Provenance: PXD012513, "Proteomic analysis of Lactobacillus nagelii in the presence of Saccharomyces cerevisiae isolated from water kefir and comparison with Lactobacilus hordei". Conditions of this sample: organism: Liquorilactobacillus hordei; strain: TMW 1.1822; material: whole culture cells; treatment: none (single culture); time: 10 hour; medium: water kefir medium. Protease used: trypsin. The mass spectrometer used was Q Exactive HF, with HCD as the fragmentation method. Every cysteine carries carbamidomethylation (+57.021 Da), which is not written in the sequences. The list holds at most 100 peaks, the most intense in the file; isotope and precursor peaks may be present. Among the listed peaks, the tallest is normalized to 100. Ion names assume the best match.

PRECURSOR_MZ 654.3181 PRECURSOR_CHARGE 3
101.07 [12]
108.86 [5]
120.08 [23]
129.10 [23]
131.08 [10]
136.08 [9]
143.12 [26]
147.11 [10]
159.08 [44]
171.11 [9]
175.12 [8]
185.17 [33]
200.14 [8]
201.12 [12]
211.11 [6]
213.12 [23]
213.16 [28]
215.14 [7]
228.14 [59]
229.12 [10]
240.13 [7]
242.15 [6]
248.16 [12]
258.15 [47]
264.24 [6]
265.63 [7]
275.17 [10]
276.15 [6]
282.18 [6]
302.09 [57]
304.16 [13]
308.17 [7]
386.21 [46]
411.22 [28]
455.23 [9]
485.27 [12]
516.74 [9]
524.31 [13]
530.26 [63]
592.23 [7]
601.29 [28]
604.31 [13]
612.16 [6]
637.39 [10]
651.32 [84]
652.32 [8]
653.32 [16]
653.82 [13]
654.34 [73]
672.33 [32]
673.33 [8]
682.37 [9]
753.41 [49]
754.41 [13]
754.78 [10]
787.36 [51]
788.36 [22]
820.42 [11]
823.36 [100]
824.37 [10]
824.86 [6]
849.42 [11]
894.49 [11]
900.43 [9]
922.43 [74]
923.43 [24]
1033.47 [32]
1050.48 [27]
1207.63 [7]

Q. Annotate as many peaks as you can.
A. 175.12 -> y1 +R, 304.16 -> y2 +E, 530.26 -> y4 +PE, 265.63 -> y4++, 601.29 -> y5 +A, 672.33 -> y6 +A, 787.36 -> y7 +D, 900.43 -> y8 +I, 171.11 -> b2 +GL, 242.15 -> b3 +A, 143.12 -> a2, 240.13 -> internal AAP, 101.07 -> imm Q, 120.08 -> imm F, 673.33 -> y6 isotope, 788.36 -> y7 isotope

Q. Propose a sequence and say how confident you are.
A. GLAEQQDFATIDAAPEER
Estimated confidence: strong, 90%

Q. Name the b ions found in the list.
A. b2 and b3.

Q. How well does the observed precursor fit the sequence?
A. m/z (calc) = 654.3131; error = +7.7 ppm.

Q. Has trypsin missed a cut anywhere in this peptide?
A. No.

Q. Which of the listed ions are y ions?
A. y1, y2, y4, y5, y6, y7 and y8.